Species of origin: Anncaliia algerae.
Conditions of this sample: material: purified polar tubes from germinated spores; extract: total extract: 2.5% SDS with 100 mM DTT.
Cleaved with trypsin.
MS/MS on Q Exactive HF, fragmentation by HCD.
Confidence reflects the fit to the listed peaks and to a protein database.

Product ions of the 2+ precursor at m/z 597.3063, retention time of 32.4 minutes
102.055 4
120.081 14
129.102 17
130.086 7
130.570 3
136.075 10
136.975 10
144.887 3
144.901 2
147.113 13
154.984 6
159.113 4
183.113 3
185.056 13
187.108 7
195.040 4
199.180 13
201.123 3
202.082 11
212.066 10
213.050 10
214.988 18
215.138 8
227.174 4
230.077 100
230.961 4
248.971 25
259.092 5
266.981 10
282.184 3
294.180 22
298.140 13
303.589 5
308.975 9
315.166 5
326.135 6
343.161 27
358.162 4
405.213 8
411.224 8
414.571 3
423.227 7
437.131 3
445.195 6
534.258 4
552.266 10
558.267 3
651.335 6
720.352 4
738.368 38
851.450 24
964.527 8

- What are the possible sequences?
  DNLLSVEEFK (0.99)

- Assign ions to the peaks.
  b2 = 230.077, y6 = 738.368, b3 = 343.161, y7 = 851.450, y2 = 294.180, y1-H2O = 129.102, imm. F = 120.081, y1 = 147.113, LL-CO internal = 199.180, a2 = 202.082, b2-H2O = 212.066, y4 = 552.266, b2-NH3 = 213.050, y8 = 964.527, y3-H2O = 405.213, y3 = 423.227, SV internal = 187.108, y1-NH3 = 130.086, y5 = 651.335, SVEE internal = 445.195, b3-NH3 = 326.135, EE internal = 259.092, a3 = 315.166, LL internal = 227.174, VEE internal = 358.162, y6-H2O = 720.352, y4-H2O = 534.258, SV-CO internal = 159.113, imm. E = 102.055, LS internal = 201.123, LS-H2O internal = 183.113

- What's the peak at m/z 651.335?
  That peak, m/z 651.335, is y5: the last 5 residues (VEEFK), charge 1+.